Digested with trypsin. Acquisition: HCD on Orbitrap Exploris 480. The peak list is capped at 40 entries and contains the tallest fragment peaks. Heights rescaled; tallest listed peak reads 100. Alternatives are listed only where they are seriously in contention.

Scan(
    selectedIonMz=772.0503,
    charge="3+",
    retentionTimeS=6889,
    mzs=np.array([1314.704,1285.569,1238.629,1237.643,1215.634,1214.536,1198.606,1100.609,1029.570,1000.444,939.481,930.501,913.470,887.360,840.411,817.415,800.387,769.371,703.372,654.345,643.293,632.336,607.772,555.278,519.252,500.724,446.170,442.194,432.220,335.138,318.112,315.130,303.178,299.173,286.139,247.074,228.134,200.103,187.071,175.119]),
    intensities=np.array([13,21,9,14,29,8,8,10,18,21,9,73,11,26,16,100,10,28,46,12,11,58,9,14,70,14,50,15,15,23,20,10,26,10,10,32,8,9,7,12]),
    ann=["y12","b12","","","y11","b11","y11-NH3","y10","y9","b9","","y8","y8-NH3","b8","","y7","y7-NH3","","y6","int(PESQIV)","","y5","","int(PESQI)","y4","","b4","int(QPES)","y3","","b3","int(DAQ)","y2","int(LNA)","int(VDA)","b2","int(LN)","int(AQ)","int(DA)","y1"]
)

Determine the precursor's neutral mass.
2313.129 Da, obtained as 3 × (m/z − 1.00728).

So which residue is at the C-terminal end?
Arginine, written R.

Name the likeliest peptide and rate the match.
MDAQPESQIVDAVLNAISEQR (0.99)

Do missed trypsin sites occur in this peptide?
No.

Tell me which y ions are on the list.
y1, y2, y3, y4, y5, y6, y7, y8, y9, y10, y11 and y12.